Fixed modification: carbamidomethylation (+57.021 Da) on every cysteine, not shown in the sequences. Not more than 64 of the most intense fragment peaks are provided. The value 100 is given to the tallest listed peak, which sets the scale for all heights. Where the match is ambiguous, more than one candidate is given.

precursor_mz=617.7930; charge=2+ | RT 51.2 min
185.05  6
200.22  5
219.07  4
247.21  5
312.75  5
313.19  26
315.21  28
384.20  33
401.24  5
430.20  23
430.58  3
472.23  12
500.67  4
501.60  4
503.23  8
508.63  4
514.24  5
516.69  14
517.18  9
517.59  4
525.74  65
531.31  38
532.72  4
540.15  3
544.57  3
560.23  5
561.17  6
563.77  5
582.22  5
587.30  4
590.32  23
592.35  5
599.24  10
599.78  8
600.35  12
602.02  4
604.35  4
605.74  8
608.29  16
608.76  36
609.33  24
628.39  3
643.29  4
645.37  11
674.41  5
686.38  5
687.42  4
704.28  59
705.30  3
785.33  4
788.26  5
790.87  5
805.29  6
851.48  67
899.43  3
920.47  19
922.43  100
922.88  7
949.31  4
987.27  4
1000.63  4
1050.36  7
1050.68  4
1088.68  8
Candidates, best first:
* ALQAFNCDPAK, secure
Elemental formula: C53H83N15O17S | Calculated monoisotopic mass: 1233.5812 Da | Mass error: -7.9 ppm | Share of listed intensity explained: 69% | Protein: Serine hydroxymethyltransferase (AB1Y20_004229, A0AB34J648) | Location: 106-116 | Taxon: Prymnesium parvum | Neutral mass: 1233.571 Da | Stretches of unproven order: A1-L2, P9-K11
Peak identities:
- 922.43: y8+
- 851.48: y7+
- 525.74: y9++
- 704.28: y6+
- 531.31: b5+
- 608.76: p-H2O++
- 384.20: b4+
- 315.21: y3+
- 313.19: b3+
- 590.32: y5+
- 430.20: y4+
- 920.47: b8+
- 516.69: y9-H2O++
- 645.37: b6+
- 805.29: b7+
- 185.05: b2+
- 686.38: y6-H2O+
- 514.24: b5-NH3+
- 200.22: y2-H2O+
- 628.39: b6-NH3+
- 705.30: y6+ 13C

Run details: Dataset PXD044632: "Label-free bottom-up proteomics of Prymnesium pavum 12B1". The biological material was derived from Prymnesium parvum. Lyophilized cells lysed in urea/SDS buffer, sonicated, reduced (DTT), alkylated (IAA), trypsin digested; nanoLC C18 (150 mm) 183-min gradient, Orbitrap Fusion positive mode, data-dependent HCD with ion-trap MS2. Cleaved with trypsin. Mass spectrometer Orbitrap Fusion, fragmentation CID. MS2 resolution: low (0.5 m/z tolerance).